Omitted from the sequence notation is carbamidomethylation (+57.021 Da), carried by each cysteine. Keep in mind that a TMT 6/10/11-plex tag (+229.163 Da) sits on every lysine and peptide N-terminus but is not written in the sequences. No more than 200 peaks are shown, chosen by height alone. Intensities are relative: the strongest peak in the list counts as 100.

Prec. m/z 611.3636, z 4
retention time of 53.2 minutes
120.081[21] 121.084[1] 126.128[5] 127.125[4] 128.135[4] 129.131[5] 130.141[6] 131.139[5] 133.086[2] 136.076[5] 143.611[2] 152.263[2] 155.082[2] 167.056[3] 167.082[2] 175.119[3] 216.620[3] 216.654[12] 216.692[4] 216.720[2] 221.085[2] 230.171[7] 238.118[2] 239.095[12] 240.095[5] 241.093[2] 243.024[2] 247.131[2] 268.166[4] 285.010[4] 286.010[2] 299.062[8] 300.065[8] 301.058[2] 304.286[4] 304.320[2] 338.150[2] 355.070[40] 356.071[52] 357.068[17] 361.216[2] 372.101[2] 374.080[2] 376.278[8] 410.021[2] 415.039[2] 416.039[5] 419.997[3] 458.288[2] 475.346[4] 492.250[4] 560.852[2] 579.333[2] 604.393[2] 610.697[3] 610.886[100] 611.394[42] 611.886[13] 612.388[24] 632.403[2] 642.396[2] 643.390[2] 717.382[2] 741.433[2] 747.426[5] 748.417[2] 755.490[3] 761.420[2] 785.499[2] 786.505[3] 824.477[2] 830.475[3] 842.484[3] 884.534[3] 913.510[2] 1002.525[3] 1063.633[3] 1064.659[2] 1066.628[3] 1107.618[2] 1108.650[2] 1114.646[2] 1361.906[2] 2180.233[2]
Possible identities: {"DIPSVTIPGLIPGVSYEVK": 0.90}
Chemical formula: C108[13C]8H190N22[15N]2O32; Precursor error: +2.7 ppm; Explained intensity: 12%; Bond coverage: 7 of 18; Residues the ladder does not order: D1-I2, P3-V5, I7-I11, P12-Y16
Annotated peaks: 376.278 y(1), 230.171 whole tag, 130.141 tag reporter, 126.128 tag reporter, 136.076 imm(Y), 129.131 tag reporter, 131.139 tag reporter, 128.135 tag reporter, 475.346 y(2), 127.125 tag reporter, 842.484 b(6), 824.477 b(6)-H2O, 741.433 b(5), 604.393 y(3), 1107.618 y(8), 458.288 b(2)

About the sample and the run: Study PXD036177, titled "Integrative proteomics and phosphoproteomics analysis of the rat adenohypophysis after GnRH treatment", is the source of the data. The sample was taken from Rattus norvegicus. Experimental condition: material: adenohypophysis; multiplexed conditions: negative control and GnRH (gonadorelin) treated. Digestion of the proteins employed trypsin. For these measurements the instrument was Q Exactive HF and fragmentation was done by HCD.